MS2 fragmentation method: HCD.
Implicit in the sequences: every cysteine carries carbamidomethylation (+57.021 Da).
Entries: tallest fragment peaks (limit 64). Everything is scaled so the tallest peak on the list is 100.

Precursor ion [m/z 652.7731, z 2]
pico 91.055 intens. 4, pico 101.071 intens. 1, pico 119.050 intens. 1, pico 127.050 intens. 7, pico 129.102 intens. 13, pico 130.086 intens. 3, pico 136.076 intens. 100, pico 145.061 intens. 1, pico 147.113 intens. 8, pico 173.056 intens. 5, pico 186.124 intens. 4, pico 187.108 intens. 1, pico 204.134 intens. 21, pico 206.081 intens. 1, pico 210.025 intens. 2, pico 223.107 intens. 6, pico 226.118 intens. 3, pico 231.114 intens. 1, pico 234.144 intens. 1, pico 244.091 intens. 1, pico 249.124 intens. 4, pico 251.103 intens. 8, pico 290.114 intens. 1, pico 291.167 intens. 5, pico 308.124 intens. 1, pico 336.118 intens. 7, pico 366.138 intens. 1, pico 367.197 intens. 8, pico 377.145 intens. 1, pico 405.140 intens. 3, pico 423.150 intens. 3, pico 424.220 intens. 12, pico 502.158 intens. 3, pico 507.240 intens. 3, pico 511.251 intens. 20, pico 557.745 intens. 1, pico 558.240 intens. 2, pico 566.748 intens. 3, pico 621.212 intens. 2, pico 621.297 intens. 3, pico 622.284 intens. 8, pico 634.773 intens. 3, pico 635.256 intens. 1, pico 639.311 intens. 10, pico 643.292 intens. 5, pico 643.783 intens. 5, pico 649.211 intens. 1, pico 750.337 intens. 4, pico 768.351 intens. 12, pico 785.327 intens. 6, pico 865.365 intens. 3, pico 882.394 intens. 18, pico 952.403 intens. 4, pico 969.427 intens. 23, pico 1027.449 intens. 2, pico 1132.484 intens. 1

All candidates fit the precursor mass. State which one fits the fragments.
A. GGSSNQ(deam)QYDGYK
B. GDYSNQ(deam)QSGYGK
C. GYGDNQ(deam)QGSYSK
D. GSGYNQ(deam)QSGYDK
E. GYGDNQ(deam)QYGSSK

B fits best.

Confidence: firm
Explained peaks: imm Q at 101.071 | y1-H2O at 129.102 | y1-NH3 at 130.086 | imm Y at 136.076 | a2 at 145.061 | y1 at 147.113 | b2 at 173.056 | y2-H2O at 186.124 | y2-NH3 at 187.108 | y2 at 204.134 | internal-YS-CO at 223.107 | internal-NQ(deam) at 244.091 | internal-YS at 251.103 | a3 at 308.124 | b3 at 336.118 | y3 at 367.197 | b4-H2O at 405.140 | b4 at 423.150 | y4 at 424.220 | y5 at 511.251 | y10-H2O^2 at 557.745 | y10-NH3^2 at 558.240 | y10^2 at 566.748 | y6-H2O at 621.297 | y6-NH3 at 622.284 | y6 at 639.311 | b6-NH3 at 649.211 | y7-H2O at 750.337 | y7 at 768.351 | y8-NH3 at 865.365 | y8 at 882.394 | y9-NH3 at 952.403 | y9 at 969.427 | y10 at 1132.484